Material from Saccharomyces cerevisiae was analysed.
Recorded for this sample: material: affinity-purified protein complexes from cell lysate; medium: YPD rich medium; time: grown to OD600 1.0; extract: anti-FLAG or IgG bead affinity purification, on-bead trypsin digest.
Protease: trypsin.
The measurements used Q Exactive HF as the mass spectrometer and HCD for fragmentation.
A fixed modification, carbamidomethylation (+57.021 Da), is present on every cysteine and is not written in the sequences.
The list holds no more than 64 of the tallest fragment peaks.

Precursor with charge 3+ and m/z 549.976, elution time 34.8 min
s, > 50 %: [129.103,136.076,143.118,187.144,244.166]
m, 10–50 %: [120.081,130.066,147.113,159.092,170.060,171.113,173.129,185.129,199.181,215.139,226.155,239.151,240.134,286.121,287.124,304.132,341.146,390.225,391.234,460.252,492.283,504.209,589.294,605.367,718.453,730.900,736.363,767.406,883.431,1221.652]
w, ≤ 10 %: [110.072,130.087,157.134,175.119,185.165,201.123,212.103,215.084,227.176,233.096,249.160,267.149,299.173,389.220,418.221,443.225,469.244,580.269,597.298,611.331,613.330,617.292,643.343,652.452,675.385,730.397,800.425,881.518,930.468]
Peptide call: AVQKPNEYIITFPK
Estimated confidence: high, 99%
Modified residues: none
Explained intensity: 62%
Bonds covered: 10 of 13
Protein: Histone demethylase JHD2 (JHD2, P47156)
Organism: Saccharomyces cerevisiae
Neutral mass: 1646.906 Da
Peak identities:
143.118 → a2
244.166 → y2
136.076 → immonium Y
187.144 → int IT-CO
129.103 → y1-H2O
605.367 → y5
120.081 → immonium F
1221.652 → y10
171.113 → b2
492.283 → y4
718.453 → y6
767.406 → b7
215.139 → int IT
391.234 → y3
147.113 → y1
226.155 → y2-H2O
341.146 → int PNE
504.209 → int PNEY
199.181 → int II-CO
730.900 → y12-NH3(2+)
212.103 → int PN
730.397 → y12-H2O(2+)
930.468 → b8
617.292 → int PNEYI
611.331 → y10(2+)
881.518 → y7
227.176 → int II
130.087 → y1-NH3
299.173 → b3
469.244 → int KPNE